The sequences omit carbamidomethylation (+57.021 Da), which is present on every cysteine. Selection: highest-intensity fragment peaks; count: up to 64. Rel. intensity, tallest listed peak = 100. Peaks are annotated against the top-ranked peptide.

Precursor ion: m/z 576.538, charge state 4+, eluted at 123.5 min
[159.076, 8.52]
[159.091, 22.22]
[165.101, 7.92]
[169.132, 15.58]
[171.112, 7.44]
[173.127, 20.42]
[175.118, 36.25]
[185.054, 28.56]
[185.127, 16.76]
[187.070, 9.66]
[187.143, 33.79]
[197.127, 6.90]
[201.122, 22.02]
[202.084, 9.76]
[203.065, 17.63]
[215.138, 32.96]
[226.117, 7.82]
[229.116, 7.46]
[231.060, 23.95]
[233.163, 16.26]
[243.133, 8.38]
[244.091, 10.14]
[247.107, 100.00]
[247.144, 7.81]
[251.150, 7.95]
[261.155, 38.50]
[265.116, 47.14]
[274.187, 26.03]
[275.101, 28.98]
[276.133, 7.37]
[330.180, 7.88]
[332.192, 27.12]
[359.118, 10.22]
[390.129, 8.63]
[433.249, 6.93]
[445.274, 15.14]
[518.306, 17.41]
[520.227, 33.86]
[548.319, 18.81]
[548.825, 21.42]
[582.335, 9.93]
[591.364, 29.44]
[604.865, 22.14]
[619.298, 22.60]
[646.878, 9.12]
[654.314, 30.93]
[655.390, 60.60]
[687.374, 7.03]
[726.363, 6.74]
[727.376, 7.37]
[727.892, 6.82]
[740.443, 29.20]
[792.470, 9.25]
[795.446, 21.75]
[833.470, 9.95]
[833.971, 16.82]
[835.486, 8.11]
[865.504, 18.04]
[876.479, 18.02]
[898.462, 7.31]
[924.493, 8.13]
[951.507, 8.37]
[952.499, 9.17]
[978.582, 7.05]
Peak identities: {"y2": 261.155, "y3": 332.192, "y4": 445.274, "y5": 582.335, "y7": 792.470, "y9²⁺": 548.319, "y10²⁺": 604.865, "y11²⁺": 655.390, "y13²⁺": 740.443, "y15²⁺": 833.470, "y11-NH3²⁺": 646.878, "b2-H2O": 275.101, "b3-H2O": 390.129, "a2": 265.116, "internal GEG": 244.091, "internal N(deam)GEG": 359.118, "internal TIFR": 518.306, "y9²⁺ M+1": 548.825, "y15²⁺ M+1": 833.971}
Best candidate: EYDDN(deam)GEGITIFRPLHLANK
Probability: 0.40

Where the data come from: The biological material was derived from Mus musculus. Conditions of this sample: treatment: proximity labeling with Lamp1 bait. Digestion: trypsin. Fragmentation was carried out by HCD, with Q Exactive as the instrument.